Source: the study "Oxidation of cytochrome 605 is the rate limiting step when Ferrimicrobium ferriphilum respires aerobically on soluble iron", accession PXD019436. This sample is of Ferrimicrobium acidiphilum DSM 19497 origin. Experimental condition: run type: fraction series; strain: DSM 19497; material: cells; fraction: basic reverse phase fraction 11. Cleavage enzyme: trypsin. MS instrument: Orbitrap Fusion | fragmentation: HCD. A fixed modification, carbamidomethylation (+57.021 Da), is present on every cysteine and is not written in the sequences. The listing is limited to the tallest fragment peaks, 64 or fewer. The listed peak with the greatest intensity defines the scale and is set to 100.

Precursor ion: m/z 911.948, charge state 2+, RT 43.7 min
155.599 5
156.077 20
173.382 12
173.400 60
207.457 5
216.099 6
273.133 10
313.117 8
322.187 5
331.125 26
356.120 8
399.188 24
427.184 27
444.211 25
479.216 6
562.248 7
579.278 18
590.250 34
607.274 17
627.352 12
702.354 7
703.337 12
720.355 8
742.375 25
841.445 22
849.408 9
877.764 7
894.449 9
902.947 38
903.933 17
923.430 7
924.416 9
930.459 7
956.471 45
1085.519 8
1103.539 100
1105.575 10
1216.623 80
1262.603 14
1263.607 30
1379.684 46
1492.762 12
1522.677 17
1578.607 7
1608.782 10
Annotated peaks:
156.08,y1
627.35,y6
742.38,y7
841.45,y8
956.47,y9
1103.54,y10
1216.62,y11
1379.68,y12
1492.76,y13
216.10,b2
331.13,b3
444.21,b4
607.27,b5
720.36,b6
1085.52,y10-18
313.12,b3-18
427.18,b4-17
590.25,b5-17
702.35,b6-18
703.34,b6-17
849.41,b7-18
579.28,a5
902.95,precursor-18^2
479.22,SDLY internal
Possible identities:
1. QSDLYLFDVDTGSLLH | 0.99
Chemical formula: C82H123N19O28 | Intensity explained: 69% | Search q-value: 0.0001 | Source protein: Trehalose import ATP-binding protein SugC (sugC2, A0A0D8FRC8) | Protein positions: 361-376 | Protein's organism: Ferrimicrobium acidiphilum | Precursor neutral mass: 1821.881 Da | Order not fixed by the main ion series: Q1-S2, T11-L15